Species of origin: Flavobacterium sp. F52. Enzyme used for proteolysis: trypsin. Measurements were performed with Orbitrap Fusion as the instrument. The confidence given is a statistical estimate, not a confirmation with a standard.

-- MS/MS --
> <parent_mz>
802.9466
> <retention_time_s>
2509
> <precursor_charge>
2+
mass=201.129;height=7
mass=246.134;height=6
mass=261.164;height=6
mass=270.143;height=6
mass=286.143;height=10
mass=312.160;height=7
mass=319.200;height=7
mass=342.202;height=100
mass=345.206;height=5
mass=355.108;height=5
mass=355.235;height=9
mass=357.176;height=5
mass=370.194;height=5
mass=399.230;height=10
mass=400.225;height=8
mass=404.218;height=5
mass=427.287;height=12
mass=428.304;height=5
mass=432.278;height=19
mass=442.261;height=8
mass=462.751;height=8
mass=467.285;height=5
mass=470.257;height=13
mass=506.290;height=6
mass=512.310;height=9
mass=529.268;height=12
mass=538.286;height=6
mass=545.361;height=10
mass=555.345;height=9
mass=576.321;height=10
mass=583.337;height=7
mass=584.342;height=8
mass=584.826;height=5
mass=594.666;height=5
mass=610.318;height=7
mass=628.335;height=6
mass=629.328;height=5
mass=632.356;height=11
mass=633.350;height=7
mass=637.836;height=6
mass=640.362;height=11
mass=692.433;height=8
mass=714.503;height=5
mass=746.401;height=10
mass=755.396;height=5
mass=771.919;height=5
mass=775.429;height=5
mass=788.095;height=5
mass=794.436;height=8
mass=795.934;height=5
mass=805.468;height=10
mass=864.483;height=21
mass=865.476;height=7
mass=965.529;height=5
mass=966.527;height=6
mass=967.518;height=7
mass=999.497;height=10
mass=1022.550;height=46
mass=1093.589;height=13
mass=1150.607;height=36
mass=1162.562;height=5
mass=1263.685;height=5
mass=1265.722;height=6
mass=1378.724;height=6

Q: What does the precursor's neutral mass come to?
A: Take the m/z, subtract 1.00728, multiply what remains by 2, and you get 1603.879 Da.

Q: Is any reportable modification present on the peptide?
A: Negative.

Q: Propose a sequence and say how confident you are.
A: ILDIGAGTGDFLLTAK - 0.85; LLDIGAGTGDFLLTAK - 0.15
Leucine and isoleucine cannot be told apart here.

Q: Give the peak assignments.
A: 319.200 [y3]; 342.202 [b3]; 357.176 [internal DIGA]; 432.278 [y4]; 512.310 [b5]; 538.286 [y11-H2O++]; 545.361 [y5]; 555.345 [a6]; 583.337 [b6]; 632.356 [y13++]; 640.362 [b7]; 692.433 [y6]; 746.401 [y15++]; 794.436 [precursor-NH3++]; 864.483 [y8]; 965.529 [y9]; 966.527 [y9 isotope]; 1022.550 [y10]; 1093.589 [y11]; 1150.607 [y12]; 1263.685 [y13]; 1378.724 [y14]

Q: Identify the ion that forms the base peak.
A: m/z 342.202 represents b3, namely the first 3 residues (ILD), charge 1+.

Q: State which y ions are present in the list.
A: y3, y4, y5, y6, y8, y9, y10, y11, y12, y13, y14 and y15.